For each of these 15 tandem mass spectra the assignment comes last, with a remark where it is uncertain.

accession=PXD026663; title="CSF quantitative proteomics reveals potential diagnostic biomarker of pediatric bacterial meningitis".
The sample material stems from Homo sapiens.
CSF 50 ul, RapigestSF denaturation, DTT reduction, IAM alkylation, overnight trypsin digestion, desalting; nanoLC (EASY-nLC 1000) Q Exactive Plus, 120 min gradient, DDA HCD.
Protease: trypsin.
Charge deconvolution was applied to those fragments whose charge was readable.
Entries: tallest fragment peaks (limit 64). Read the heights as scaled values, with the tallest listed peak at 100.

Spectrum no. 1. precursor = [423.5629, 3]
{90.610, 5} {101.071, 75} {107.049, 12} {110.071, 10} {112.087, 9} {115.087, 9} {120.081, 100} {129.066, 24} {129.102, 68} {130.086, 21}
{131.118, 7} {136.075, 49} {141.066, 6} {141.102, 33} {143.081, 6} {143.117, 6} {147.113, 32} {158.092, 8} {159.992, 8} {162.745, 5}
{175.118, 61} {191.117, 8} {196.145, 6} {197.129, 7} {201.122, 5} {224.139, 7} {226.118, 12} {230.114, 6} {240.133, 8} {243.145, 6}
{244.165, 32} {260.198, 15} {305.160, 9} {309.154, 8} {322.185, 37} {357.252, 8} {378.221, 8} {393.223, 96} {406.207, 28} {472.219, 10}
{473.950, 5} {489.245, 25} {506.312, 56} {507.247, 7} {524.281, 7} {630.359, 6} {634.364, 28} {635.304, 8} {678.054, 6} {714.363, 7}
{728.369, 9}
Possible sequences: {"[Carbamidomethyl]-KGYTQQLAFR": "possible, 50%", "K[Carbamidomethyl]GYTQQLAFR": "unlikely, 5%", "anything else": "possible, 45%"}
Precursor neutral mass: 1267.667 Da
Fragment matches, taking the likeliest candidate: y1+ (175.118), y2+ (322.185), y3+ (393.223), y4+ (506.312), y5+ (634.364), b2+ (243.145), b3+ (406.207), b4+ (507.247), b5+ (635.304), y1-NH3+ (158.092), y2-NH3+ (305.160), b2-NH3+ (226.118), b4-H2O+ (489.245), b5-H2O++ (309.154), TQ internal (230.114), immonium Q (101.071), immonium R-NH3 (112.087), immonium F (120.081), immonium Y (136.075)

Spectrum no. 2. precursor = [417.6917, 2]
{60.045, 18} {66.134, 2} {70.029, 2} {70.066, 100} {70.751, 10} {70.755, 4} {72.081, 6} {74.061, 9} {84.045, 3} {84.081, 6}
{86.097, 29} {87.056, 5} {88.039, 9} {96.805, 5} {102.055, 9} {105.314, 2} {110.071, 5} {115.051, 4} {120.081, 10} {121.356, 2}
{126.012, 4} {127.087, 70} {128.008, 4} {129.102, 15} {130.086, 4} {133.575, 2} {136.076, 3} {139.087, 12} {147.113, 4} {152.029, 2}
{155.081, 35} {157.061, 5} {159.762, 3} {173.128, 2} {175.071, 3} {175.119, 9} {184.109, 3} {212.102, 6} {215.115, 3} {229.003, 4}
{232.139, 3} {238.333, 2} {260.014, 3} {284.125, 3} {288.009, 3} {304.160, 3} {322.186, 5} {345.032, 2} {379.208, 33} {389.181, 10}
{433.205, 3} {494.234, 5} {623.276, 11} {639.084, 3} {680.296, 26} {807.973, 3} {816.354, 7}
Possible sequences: {"GPGED[Carbamidomethyl]FR": "possible, 50%", "anything else": "possible, 50%"}
Precursor neutral mass: 833.369 Da
Fragment matches: y1+ (175.119), y2+ (322.186), y3+ (494.234), y4+ (623.276), y5+ (680.296), y6++ (389.181), b2+ (155.081), b3+ (212.102), a2+ (127.087), a3+ (184.109), PGE internal (284.125), immonium P (70.066), immonium E-H2O (84.045), immonium E (102.055), immonium F (120.081)

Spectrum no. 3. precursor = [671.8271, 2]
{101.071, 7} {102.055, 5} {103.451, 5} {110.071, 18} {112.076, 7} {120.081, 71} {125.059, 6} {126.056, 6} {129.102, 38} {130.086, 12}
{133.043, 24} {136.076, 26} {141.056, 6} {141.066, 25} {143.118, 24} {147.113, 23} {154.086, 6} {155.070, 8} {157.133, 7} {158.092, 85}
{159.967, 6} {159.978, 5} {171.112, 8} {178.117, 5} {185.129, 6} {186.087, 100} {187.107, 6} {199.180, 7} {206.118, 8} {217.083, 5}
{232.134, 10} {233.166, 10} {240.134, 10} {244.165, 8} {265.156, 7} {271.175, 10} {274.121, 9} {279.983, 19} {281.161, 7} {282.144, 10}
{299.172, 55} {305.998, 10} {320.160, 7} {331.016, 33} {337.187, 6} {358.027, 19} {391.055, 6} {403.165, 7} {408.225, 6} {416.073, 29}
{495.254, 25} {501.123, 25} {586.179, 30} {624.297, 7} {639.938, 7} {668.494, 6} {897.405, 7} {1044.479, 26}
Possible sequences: {"NALFC[Carbamidomethyl]LESAW[Trp->Kynurenin]K": "probable, 90%"}
PTMs: carbamidomethylation on C5 and oxidation to kynurenine on W10
Protein: Alpha-2-macroglobulin (A2M, P01023)
Precursor neutral mass: 1341.640 Da
Order taken from the database: N1-A2, C5-L6
Fragment matches: y1+ (147.113), y2+ (337.187), y3+ (408.225), y4+ (495.254), y5+ (624.297), y7+ (897.405), y8+ (1044.479), b2+ (186.087), b3+ (299.172), y1-H2O+ (129.102), y1-NH3+ (130.086), y2-NH3+ (320.160), b3-H2O+ (281.161), b3-NH3+ (282.144), a2+ (158.092), a3+ (271.175), AL-CO internal (157.133), AL internal (185.129), ES internal (217.083), C[Carbamidomethyl]L internal (274.121), C[Carbamidomethyl]LE internal (403.165), immonium E (102.055), immonium F (120.081), immonium C(cam) (133.043)

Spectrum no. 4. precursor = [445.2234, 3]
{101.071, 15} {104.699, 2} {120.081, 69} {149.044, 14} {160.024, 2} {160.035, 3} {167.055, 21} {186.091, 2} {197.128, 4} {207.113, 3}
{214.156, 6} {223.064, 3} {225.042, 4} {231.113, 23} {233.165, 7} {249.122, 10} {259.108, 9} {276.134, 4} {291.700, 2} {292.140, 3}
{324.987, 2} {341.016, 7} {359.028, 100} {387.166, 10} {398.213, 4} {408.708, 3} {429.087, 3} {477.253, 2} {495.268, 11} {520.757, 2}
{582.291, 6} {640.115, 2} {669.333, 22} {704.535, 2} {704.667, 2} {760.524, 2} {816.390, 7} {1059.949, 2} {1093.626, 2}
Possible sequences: {"EFQLFSSPH[Carbamidomethyl]GK": "likely, 65%", "EFQLFSSPHGK[Carbamidomethyl]": "unlikely, 10%", "anything else": "unlikely, 25%"}
Precursor neutral mass: 1332.648 Da
Fragment matches, taking the likeliest candidate: y3+ (398.213), y4+ (495.268), y5+ (582.291), y6+ (669.333), y7+ (816.390), y7++ (408.708), y4-H2O+ (477.253), y9-NH3++ (520.757), b2-H2O+ (259.108), b3-H2O+ (387.166), a2+ (249.122), immonium Q (101.071), immonium F (120.081)

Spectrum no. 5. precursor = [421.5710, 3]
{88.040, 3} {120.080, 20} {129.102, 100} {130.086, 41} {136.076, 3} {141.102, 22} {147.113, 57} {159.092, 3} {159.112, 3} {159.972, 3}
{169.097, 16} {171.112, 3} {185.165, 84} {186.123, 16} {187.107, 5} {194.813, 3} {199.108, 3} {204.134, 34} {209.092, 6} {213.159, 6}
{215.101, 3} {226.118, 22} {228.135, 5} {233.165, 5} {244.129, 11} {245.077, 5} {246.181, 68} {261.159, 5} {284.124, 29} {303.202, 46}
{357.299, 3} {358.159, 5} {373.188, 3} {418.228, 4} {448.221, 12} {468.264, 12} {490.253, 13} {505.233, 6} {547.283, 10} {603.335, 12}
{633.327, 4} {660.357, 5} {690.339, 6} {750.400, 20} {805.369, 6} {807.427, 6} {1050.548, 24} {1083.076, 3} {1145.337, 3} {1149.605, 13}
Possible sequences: {"LVDKFLED[Carbamidomethyl]VK": "possible, 40%", "LVDK[Carbamidomethyl]FLEDVK": "unlikely, 25%", "anything else": "unlikely, 35%"}
Precursor neutral mass: 1261.691 Da
Fragment matches, taking the likeliest candidate: y1+ (147.113), y2+ (246.181), y3+ (418.228), y5+ (660.357), y6+ (807.427), y7++ (468.264), y8+ (1050.548), y9+ (1149.605), b2+ (213.159), y1-H2O+ (129.102), y1-NH3+ (130.086), a2+ (185.165), VD-CO internal (187.107), VD internal (215.101), FL-CO internal (233.165), DK internal (244.129), FL internal (261.159), immonium D (88.040), immonium F (120.080)

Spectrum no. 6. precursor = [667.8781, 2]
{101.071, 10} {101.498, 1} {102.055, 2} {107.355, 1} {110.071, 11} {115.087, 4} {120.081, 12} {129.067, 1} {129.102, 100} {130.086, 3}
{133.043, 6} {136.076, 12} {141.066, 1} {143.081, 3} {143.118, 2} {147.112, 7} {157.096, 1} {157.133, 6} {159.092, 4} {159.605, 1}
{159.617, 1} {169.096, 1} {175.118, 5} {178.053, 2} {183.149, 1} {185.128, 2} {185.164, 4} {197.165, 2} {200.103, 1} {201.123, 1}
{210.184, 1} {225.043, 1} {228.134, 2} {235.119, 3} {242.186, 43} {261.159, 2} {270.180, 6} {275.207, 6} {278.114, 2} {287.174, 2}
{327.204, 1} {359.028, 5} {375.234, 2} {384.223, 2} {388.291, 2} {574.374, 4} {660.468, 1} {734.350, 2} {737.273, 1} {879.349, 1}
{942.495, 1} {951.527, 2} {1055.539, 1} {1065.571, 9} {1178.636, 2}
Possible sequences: {"[Carbamidomethyl]-VLNYVDWIKK": "probable, 90%"}
PTMs: carbamidomethylation on the N-terminus
Protein: Complement C1r subcomponent (C1R, P00736)
Precursor neutral mass: 1333.742 Da
Order taken from the database: Y4-D6
Fragment matches: y1+ (147.112), y2+ (275.207), y3+ (388.291), y4+ (574.374), y7+ (951.527), y8+ (1065.571), b1+ (157.096), b2+ (270.180), b3+ (384.223), y1-NH3+ (130.086), a1+ (129.102), a2+ (242.186), LN internal (228.134), NY internal (278.114), immonium Y (136.076), immonium W (159.092)

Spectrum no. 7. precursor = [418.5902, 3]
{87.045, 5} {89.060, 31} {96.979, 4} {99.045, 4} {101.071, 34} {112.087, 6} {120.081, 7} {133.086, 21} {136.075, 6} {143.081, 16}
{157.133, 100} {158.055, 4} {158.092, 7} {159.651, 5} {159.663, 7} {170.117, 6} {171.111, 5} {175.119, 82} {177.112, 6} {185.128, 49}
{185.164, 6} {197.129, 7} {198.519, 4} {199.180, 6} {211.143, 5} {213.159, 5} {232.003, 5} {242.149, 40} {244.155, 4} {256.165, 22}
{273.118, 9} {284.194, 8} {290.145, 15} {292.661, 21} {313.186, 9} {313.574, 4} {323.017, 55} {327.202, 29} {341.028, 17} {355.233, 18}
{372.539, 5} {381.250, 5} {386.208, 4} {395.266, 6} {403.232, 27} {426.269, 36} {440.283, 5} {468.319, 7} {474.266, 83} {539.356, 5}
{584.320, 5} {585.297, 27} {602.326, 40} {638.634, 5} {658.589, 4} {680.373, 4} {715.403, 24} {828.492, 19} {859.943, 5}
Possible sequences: {"ALAAVLLQALDR": "confident, 99%"}
PTMs: none
Protein: Neurosecretory protein VGF (VGF, O15240)
Precursor neutral mass: 1252.749 Da
Order taken from the database: A1-L2
Fragment matches: y1+ (175.119), y2+ (290.145), y3+ (403.232), y4+ (474.266), y5+ (602.326), y6+ (715.403), y7+ (828.492), b2+ (185.128), b3+ (256.165), b4+ (327.202), b5+ (426.269), b6+ (539.356), y1-NH3+ (158.092), y2-NH3+ (273.118), y5-NH3+ (585.297), y5-H2O++ (292.661), a2+ (157.133), AA internal (143.081), AV internal (171.111), VL-CO internal (185.164), VL internal (213.159), LQ internal (242.149), AVL internal (284.194), LQA internal (313.186), LLQ internal (355.233), immonium Q (101.071), immonium R-NH3 (112.087)

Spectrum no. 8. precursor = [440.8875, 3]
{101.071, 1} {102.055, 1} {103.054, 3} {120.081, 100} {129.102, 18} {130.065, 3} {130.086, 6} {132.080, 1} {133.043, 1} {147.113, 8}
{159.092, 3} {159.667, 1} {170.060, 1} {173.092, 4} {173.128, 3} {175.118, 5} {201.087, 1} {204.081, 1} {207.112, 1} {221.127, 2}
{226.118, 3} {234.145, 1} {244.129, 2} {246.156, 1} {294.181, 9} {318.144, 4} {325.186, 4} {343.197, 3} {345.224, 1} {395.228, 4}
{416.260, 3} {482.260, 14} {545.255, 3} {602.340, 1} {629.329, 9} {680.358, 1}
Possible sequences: {"DKVN[Deamidated]SFFSTFK": "probable, 95%"}
PTMs: deamidation on N4
Protein: Apolipoprotein A-IV (APOA4, P06727)
Precursor neutral mass: 1319.641 Da
Order taken from the database: D1-K2, N4-S5
Fragment matches: y1+ (147.113), y2+ (294.181), y3+ (395.228), y4+ (482.260), y5+ (629.329), b2+ (244.129), b3+ (343.197), b5+ (545.255), y1-H2O+ (129.102), y1-NH3+ (130.086), b2-H2O+ (226.118), b3-H2O+ (325.186), immonium F (120.081)

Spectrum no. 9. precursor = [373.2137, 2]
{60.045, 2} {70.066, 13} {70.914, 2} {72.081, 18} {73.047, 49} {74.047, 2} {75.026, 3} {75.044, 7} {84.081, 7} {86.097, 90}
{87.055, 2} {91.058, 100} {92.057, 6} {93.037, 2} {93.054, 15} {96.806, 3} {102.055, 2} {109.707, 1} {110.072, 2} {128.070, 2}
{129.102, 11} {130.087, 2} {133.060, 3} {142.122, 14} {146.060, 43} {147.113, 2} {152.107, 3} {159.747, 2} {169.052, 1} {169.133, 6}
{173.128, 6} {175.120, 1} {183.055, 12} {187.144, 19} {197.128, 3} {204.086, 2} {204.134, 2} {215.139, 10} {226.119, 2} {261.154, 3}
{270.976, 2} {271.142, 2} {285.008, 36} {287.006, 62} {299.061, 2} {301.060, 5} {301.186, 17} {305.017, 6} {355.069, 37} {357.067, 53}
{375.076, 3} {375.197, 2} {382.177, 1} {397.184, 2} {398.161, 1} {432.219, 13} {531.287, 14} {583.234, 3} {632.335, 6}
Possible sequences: {"LTVGNNK": "probable, 90%"}
PTMs: none
Protein: Keratin, type I cytoskeletal 9 (KRT9, P35527)
Precursor neutral mass: 744.413 Da
Order taken from the database: none
Fragment matches: y1+ (147.113), y2+ (261.154), y3+ (375.197), y4+ (432.219), y5+ (531.287), y6+ (632.335), b2+ (215.139), y1-H2O+ (129.102), y1-NH3+ (130.087), b2-H2O+ (197.128), a2+ (187.144), VGN internal (271.142), immonium V (72.081), immonium K-NH3 (84.081), immonium L/I (86.097), immonium N (87.055)

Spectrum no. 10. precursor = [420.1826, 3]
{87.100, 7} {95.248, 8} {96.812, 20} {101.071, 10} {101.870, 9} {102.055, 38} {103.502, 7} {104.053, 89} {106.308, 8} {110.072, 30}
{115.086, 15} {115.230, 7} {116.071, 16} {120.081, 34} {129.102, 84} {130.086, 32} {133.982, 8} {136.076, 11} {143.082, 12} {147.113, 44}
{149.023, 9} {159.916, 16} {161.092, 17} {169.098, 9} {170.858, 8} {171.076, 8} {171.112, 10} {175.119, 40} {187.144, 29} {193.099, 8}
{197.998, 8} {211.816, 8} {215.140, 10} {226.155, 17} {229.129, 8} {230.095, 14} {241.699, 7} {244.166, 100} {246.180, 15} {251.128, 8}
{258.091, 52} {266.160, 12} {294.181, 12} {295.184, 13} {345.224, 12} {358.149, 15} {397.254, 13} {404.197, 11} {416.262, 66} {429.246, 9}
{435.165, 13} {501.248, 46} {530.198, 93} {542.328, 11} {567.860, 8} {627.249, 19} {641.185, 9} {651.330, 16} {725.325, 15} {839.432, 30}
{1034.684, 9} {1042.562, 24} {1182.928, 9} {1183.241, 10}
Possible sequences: {"[Carbamidomethyl]-YHGDPMPC[Carbamidomethyl]PK": "possible, 55%", "YH[Carbamidomethyl]GDPMPC[Carbamidomethyl]PK": "unlikely, 20%", "anything else": "unlikely, 25%"}
Precursor neutral mass: 1257.526 Da
Fragment matches, taking the likeliest candidate: y1+ (147.113), y2+ (244.166), y3+ (404.197), y4+ (501.248), y4++ (251.128), b2+ (358.149), b4+ (530.198), b5+ (627.249), y1-H2O+ (129.102), y1-NH3+ (130.086), y2-H2O+ (226.155), a1+ (193.099), immonium M (104.053), immonium H (110.072), immonium Y (136.076)

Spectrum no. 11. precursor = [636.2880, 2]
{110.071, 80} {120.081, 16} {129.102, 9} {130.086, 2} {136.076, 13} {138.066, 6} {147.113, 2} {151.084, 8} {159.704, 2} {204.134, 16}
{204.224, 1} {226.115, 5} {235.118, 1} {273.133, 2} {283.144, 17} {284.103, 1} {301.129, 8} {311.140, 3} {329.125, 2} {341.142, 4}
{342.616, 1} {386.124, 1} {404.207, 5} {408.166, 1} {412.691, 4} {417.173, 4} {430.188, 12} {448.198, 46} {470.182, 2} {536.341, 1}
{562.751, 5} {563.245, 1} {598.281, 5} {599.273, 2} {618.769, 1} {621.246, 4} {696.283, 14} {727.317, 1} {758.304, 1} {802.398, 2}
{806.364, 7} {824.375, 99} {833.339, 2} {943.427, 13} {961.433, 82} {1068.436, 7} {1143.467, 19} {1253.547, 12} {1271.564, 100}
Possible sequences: {"FYHPEKEDGK with a sodium ion in place of a proton (+21.982 Da) (unlocalised)": "probable, 90%"}
Protein: Complement C3 (C3, P01024)
Precursor neutral mass: 1270.561 Da
Fragment matches: y1+ (147.113), y2+ (204.134), y3+ (341.142), y4+ (470.182), y5+ (598.281), y6+ (727.317), y7+ (824.375), y7++ (412.691), y8+ (961.433), y9++ (562.751), b2+ (311.140), b3+ (448.198), b8+ (1068.436), y1-H2O+ (129.102), y1-NH3+ (130.086), y7-H2O+ (806.364), y8-H2O+ (943.427), b3-H2O+ (430.188), a2+ (283.144), prec+ (1271.564), HP internal (235.118), YH-CO internal (273.133), YH internal (301.129), PEKED[Cation:Na] internal (621.246), immonium H (110.071), immonium F (120.081), immonium Y (136.076)

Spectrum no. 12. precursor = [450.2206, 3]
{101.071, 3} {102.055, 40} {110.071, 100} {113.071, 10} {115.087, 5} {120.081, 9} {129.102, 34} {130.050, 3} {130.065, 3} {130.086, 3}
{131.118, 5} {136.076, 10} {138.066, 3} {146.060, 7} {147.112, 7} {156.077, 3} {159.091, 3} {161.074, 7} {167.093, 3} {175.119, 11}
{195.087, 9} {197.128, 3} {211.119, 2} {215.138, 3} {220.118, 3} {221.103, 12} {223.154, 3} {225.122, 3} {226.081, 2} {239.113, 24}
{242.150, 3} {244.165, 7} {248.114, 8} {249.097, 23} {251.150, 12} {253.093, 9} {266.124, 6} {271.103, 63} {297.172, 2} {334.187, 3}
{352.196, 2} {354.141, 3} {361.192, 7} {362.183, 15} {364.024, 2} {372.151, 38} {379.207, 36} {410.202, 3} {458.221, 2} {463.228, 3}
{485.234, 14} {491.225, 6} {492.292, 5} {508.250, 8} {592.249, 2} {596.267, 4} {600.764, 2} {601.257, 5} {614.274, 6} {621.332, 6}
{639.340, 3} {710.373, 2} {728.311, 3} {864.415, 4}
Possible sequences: {"LQHLENELTHD": "confident, 99%"}
PTMs: none
Protein: Alpha-1-antitrypsin (SERPINA1, P01009)
Precursor neutral mass: 1347.640 Da
Order taken from the database: L1-Q2, H10-D11
Fragment matches: y2+ (271.103), y3+ (372.151), y4+ (485.234), y5+ (614.274), y6+ (728.311), b2+ (242.150), b3+ (379.207), b4+ (492.292), b5+ (621.332), b7+ (864.415), y2-H2O+ (253.093), y3-H2O+ (354.141), y5-H2O+ (596.267), b2-NH3+ (225.122), b3-H2O+ (361.192), b3-NH3+ (362.183), LT-H2O internal (197.128), TH-CO internal (211.119), LT internal (215.138), TH-H2O internal (221.103), HL-CO internal (223.154), TH internal (239.113), HL internal (251.150), QH internal (266.124), LTH-H2O internal (334.187), LTH internal (352.196), NELT internal (458.221), QHLE internal (508.250), immonium Q (101.071), immonium E (102.055), immonium H (110.071)

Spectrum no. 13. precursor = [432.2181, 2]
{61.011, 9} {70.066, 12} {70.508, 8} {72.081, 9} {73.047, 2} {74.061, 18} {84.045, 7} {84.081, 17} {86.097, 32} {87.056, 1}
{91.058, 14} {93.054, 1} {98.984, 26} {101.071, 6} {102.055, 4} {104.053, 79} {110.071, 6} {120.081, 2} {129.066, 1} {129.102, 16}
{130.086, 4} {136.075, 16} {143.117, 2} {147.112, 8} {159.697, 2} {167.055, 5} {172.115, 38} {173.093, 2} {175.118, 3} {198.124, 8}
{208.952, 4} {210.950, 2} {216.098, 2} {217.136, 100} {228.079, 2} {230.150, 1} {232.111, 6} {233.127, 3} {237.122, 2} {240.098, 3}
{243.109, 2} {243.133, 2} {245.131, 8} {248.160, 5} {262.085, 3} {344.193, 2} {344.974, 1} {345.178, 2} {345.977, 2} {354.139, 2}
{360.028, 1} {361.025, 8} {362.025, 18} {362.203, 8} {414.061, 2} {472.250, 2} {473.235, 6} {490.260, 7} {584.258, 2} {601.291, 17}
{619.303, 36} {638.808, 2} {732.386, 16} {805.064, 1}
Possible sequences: {"MIEQNTK": "confident, 99%"}
PTMs: none
Protein: Alpha-1-antitrypsin (SERPINA1, P01009)
Precursor neutral mass: 862.422 Da
Order taken from the database: none
Fragment matches: y1+ (147.112), y2+ (248.160), y3+ (362.203), y4+ (490.260), y5+ (619.303), y6+ (732.386), b2+ (245.131), y1-H2O+ (129.102), y1-NH3+ (130.086), y2-H2O+ (230.150), y3-H2O+ (344.193), y3-NH3+ (345.178), y4-H2O+ (472.250), y4-NH3+ (473.235), y4-NH3++ (237.122), y5-H2O+ (601.291), a2+ (217.136), NT internal (216.098), QN internal (243.109), IE internal (243.133), immonium T (74.061), immonium E-H2O (84.045), immonium K-NH3 (84.081), immonium L/I (86.097), immonium N (87.056), immonium Q (101.071), immonium E (102.055), immonium M (104.053)

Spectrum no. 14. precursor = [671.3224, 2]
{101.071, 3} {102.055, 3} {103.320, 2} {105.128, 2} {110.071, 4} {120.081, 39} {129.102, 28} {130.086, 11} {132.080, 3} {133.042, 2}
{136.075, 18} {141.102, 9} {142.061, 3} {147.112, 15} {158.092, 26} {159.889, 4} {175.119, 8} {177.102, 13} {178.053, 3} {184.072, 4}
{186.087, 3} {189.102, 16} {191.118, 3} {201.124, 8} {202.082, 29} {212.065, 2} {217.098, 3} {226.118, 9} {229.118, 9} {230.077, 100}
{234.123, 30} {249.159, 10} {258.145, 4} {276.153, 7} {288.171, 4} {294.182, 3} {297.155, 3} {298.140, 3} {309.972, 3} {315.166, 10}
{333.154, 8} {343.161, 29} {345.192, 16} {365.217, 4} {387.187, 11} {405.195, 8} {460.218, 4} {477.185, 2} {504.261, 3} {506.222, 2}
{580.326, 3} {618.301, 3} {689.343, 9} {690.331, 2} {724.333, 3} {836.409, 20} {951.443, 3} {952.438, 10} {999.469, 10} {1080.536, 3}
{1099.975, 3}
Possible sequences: {"[Carbamidomethyl]-GDLYFANVEEK": "likely, 65%", "GD[Carbamidomethyl]LYFANVEEK": "unlikely, 10%", "anything else": "unlikely, 25%"}
Precursor neutral mass: 1340.630 Da
Fragment matches, taking the likeliest candidate: y1+ (147.112), y2+ (276.153), y3+ (405.195), y4+ (504.261), y5+ (618.301), y6+ (689.343), y7+ (836.409), y8+ (999.469), b2+ (230.077), b3+ (343.161), b4+ (506.222), b6+ (724.333), y1-H2O+ (129.102), y1-NH3+ (130.086), y2-H2O+ (258.145), y3-H2O+ (387.187), b2-H2O+ (212.065), a2+ (202.082), a3+ (315.166), AN-CO internal (158.092), AN internal (186.087), DL-CO internal (201.124), DL internal (229.118), FAN internal (333.154), immonium E (102.055), immonium F (120.081), immonium Y (136.075)

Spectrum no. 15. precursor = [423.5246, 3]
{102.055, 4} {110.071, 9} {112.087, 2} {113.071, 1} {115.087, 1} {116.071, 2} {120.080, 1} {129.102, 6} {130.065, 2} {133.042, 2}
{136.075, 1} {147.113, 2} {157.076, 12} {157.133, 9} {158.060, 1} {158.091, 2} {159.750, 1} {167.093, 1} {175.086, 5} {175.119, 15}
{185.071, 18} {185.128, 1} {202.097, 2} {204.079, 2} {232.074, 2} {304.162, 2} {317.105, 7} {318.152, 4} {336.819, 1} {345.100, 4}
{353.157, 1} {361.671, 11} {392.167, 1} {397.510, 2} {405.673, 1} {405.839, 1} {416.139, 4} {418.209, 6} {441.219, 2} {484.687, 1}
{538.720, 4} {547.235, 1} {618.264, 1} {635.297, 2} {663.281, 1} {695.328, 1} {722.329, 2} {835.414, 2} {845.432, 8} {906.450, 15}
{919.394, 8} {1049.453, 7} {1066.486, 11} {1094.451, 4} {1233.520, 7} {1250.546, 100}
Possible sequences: {"N[Deamidated]LQFMSENER": "unlikely, 25%", "NLQ[Deamidated]FMSENER": "unlikely, 10%", "anything else": "likely, 65%"}
Precursor neutral mass: 1267.552 Da
Fragment matches, taking the likeliest candidate: y1+ (175.119), y2+ (304.162), y3+ (418.209), b5+ (635.297), b6+ (722.329), b9+ (1094.451), y1-NH3+ (158.091), b5-NH3+ (618.264), immonium E (102.055), immonium R-NH3 (112.087), immonium F (120.080)